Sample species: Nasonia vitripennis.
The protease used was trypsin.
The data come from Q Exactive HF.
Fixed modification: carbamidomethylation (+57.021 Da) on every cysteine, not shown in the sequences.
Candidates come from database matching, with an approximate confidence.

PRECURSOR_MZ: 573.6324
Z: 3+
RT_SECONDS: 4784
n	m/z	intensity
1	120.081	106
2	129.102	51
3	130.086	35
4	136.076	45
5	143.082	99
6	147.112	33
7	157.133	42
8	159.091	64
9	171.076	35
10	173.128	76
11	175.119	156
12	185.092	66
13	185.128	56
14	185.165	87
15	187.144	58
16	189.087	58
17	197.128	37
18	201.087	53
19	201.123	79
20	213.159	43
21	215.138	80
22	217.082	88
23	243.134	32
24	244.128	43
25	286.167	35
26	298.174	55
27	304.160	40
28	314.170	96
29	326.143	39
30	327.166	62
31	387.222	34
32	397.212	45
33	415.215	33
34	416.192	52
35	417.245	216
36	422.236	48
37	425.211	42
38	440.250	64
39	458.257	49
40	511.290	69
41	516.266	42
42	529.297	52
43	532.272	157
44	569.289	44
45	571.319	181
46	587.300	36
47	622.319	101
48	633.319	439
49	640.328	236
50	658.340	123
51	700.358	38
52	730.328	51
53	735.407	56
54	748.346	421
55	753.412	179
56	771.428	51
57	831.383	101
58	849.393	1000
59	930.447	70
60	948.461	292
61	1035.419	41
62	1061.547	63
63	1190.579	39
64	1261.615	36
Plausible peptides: {"AATTLAEIVTDTDLER": "firm, 99%"}
PTMs: none; Chemical formula: C72H123N19O29; Calculated monoisotopic mass: 1717.8734 Da; Explained intensity: 80%; Bond coverage: 13 of 15; Neutral mass: 1717.875 Da; Residues the ladder does not order: T4-L5
Ions assigned:
| m/z | ion |
|---|---|
| 143.082 | b2 |
| 157.133 | int(LA-CO) |
| 173.128 | int(VT-CO) |
| 175.119 | y1 |
| 185.128 | int(LA) |
| 185.165 | int(IV-CO) |
| 187.144 | int(TL-CO) |
| 189.087 | int(TD-CO) |
| 197.128 | int(TL-H2O) |
| 201.087 | int(AE) |
| 201.123 | int(VT) |
| 213.159 | int(IV) |
| 215.138 | int(TL) |
| 217.082 | int(TD) |
| 243.134 | int(EI) |
| 244.128 | b3 |
| 304.160 | y2 |
| 314.170 | int(LAE) |
| 327.166 | b4-H2O |
| 387.222 | int(ATTL) |
| 415.215 | int(TLAE) |
| 416.192 | y7-H2O^2 |
| 417.245 | y3 |
| 440.250 | b5-H2O |
| 458.257 | b5 |
| 511.290 | b6-H2O |
| 529.297 | b6 |
| 532.272 | y4 |
| 633.319 | y5 |
| 640.328 | b7-H2O |
| 658.340 | b7 |
| 748.346 | y6 |
| 753.412 | b8-H2O |
| 771.428 | b8 |
| 831.383 | y7-H2O |
| 849.393 | y7 |
| 930.447 | y8-H2O |
| 948.461 | y8 |
| 1061.547 | y9 |
| 1190.579 | y10 |
| 1261.615 | y11 |